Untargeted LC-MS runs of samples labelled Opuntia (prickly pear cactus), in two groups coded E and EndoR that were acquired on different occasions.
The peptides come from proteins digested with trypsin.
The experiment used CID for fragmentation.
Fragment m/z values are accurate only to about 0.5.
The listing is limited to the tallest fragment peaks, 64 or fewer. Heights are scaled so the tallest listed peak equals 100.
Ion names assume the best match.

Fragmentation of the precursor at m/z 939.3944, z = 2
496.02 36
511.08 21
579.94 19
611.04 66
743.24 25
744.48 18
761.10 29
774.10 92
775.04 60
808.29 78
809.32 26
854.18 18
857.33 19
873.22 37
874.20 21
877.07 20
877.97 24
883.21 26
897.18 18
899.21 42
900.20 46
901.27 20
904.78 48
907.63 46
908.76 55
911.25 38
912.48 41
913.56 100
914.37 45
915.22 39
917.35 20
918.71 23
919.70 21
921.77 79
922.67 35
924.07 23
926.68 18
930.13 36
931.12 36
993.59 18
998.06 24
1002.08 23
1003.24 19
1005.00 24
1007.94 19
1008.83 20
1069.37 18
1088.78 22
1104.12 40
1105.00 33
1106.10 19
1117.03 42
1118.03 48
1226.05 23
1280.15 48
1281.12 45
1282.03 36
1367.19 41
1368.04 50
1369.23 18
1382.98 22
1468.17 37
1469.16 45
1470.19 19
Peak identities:
m/z 496.02: y4+
m/z 511.08: b4+
m/z 579.94: b5-H2O+
m/z 611.04: y5+
m/z 761.10: b6+
m/z 774.10: y6+
m/z 775.04: y6+ isotope
m/z 808.29: y13++
m/z 873.22: y7+
m/z 874.20: y7+ isotope
m/z 930.13: prec-H2O++
m/z 1002.08: y8+
m/z 1005.00: b8+
m/z 1104.12: b9+
m/z 1105.00: b9+ isotope
m/z 1117.03: y9+
m/z 1280.15: y10+
m/z 1281.12: y10+ isotope
m/z 1367.19: y11+
m/z 1468.17: y12+
m/z 1469.16: b12+
m/z 1470.19: b12+ isotope
Rank 1: DFFTSYDEVYDSFDK, probability 0.99
PTMs: none; Mass error: +3.4 ppm; Explained intensity: 40%; Backbone bonds with an ion: 11 of 14; Precursor neutral mass: 1876.774 Da; Stretches of unproven order: D1-F2, F13-K15